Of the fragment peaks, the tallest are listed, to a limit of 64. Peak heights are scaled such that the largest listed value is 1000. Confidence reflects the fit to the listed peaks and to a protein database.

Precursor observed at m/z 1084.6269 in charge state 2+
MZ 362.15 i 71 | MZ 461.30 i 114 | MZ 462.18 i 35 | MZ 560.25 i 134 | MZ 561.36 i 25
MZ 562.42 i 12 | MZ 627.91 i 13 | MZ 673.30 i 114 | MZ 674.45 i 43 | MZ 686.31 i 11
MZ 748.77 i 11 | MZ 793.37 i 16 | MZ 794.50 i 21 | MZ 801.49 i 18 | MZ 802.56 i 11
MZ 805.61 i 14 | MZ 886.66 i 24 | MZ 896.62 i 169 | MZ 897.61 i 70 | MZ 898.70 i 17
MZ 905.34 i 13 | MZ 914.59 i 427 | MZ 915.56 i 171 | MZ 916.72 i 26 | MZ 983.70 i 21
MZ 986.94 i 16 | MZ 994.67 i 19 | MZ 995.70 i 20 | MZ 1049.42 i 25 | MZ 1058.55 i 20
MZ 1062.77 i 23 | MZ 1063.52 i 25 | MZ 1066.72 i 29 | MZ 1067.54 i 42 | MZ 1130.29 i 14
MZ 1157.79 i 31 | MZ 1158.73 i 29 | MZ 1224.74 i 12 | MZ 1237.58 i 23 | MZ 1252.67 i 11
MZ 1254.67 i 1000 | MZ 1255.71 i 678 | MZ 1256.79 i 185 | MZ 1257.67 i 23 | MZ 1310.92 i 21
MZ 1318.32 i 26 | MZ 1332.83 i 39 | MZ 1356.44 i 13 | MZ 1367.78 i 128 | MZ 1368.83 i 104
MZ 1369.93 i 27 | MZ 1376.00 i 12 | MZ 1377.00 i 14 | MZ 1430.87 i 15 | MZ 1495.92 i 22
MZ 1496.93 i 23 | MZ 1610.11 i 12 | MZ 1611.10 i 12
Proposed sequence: (fo)-LYGVVLKLPPPAVPVTASYR [low, 40%]
Measured neutral mass: 2167.239 Da
Peak annotations:
MZ 362.15 i 71 ann b3 | MZ 461.30 i 114 ann b4 | MZ 462.18 i 35 ann b4 13C | MZ 560.25 i 134 ann b5 | MZ 561.36 i 25 ann b5 13C
MZ 562.42 i 12 ann unknown | MZ 627.91 i 13 ann unknown | MZ 673.30 i 114 ann b6 | MZ 674.45 i 43 ann b6 13C | MZ 686.31 i 11 ann unknown
MZ 748.77 i 11 ann unknown | MZ 793.37 i 16 ann y7 | MZ 794.50 i 21 ann unknown | MZ 801.49 i 18 ann b7 | MZ 802.56 i 11 ann b7 13C
MZ 805.61 i 14 ann unknown | MZ 886.66 i 24 ann a8 | MZ 896.62 i 169 ann b8-H2O | MZ 897.61 i 70 ann unknown | MZ 898.70 i 17 ann unknown
MZ 905.34 i 13 ann unknown | MZ 914.59 i 427 ann b8 | MZ 915.56 i 171 ann b8 13C | MZ 916.72 i 26 ann unknown | MZ 983.70 i 21 ann a9
MZ 986.94 i 16 ann unknown | MZ 994.67 i 19 ann unknown | MZ 995.70 i 20 ann unknown | MZ 1049.42 i 25 ann unknown | MZ 1058.55 i 20 ann unknown
MZ 1062.77 i 23 ann unknown | MZ 1063.52 i 25 ann unknown | MZ 1066.72 i 29 ann unknown | MZ 1067.54 i 42 ann unknown | MZ 1130.29 i 14 ann unknown
MZ 1157.79 i 31 ann unknown | MZ 1158.73 i 29 ann unknown | MZ 1224.74 i 12 ann unknown | MZ 1237.58 i 23 ann y12-NH3 | MZ 1252.67 i 11 ann unknown
MZ 1254.67 i 1000 ann y12 | MZ 1255.71 i 678 ann y12 13C | MZ 1256.79 i 185 ann unknown | MZ 1257.67 i 23 ann unknown | MZ 1310.92 i 21 ann unknown
MZ 1318.32 i 26 ann unknown | MZ 1332.83 i 39 ann unknown | MZ 1356.44 i 13 ann unknown | MZ 1367.78 i 128 ann y13 | MZ 1368.83 i 104 ann y13 13C
MZ 1369.93 i 27 ann unknown | MZ 1376.00 i 12 ann unknown | MZ 1377.00 i 14 ann unknown | MZ 1430.87 i 15 ann unknown | MZ 1495.92 i 22 ann y14
MZ 1496.93 i 23 ann y14 13C | MZ 1610.11 i 12 ann unknown | MZ 1611.10 i 12 ann unknown

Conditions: The sample under study is from Arabidopsis thaliana. Peptides were generated by digestion with trypsin. Tandem mass spectra were obtained on LTQ Orbitrap Velos. MS2 resolution: low (0.5 m/z tolerance).